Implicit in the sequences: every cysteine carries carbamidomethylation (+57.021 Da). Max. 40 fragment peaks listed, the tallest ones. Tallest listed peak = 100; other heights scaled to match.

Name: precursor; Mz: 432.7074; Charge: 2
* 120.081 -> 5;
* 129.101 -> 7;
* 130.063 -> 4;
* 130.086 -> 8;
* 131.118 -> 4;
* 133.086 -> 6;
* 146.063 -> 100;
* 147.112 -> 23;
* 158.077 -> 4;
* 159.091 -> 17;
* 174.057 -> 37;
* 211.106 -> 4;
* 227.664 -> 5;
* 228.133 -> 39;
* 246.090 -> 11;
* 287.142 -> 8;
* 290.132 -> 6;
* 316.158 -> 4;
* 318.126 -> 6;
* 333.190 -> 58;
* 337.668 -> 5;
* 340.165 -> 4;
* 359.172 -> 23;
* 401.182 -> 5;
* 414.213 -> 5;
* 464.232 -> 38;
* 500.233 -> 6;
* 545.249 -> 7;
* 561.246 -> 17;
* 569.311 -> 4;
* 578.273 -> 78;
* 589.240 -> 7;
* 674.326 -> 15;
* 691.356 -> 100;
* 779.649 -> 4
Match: (ac)-MVGAMWK - 0.90
Modified residues: acetylation on the N-terminus
Elemental formula: C39H61N9O9S2
Precursor error: -3.6 ppm
Intensity explained: 73%
Species: Homo sapiens
Stretches of unproven order: V2-A4
Peak assignments: 147.112 = y1, 333.190 = y2, 464.232 = y3, 691.356 = y6, 174.057 = b1, 401.182 = b4, 129.101 = y1-H2O, 130.086 = y1-NH3, 674.326 = y6-NH3, 337.668 = y6-NH3^2, 146.063 = a1, 228.133 = int(VGA), 290.132 = int(MW-CO), 318.126 = int(MW), 359.172 = int(VGAM), 159.091 = Imm-W

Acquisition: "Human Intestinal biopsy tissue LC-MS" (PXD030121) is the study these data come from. The sample was sourced from Homo sapiens. Recorded for this sample: material: colon biopsy tissue; clinical group: severe ulcerative colitis; treatment: none (no infliximab history). The proteins were cleaved with trypsin. Mass spectrometer: Orbitrap Exploris 480. Fragmentation method: HCD.